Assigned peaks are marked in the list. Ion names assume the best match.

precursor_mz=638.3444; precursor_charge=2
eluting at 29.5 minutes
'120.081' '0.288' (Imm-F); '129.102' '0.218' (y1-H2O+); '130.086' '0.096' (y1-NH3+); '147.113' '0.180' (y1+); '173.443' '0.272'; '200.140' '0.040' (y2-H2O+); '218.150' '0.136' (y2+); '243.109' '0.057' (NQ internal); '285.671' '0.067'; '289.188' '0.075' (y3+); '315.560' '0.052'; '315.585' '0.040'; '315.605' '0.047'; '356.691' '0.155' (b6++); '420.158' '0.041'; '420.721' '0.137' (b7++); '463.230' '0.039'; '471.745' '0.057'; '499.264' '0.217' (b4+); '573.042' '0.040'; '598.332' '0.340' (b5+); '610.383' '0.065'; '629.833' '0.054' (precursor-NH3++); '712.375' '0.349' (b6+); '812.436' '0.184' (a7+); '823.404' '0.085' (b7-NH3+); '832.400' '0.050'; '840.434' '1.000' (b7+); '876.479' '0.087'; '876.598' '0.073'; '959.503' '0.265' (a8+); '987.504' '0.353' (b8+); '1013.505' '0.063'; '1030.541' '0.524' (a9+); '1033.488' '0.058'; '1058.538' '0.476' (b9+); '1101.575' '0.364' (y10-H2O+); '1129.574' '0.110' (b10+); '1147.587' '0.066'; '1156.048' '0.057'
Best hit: RVNEVNQFAAK [confident]
PTMs: none; Formula: C55H90N18O17; Monoisotopic mass: 1274.6731 Da; Intensity explained: 83%; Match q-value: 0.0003; Protein's organism: Homo sapiens; Measured neutral mass: 1274.674 Da; Stretches of unproven order: R1-E4

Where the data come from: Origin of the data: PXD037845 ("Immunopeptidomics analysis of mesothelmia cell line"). The analysed material came from Homo sapiens. A protease was not used on the sample before the peptides were measured. What were the spectra measured on? Orbitrap Fusion.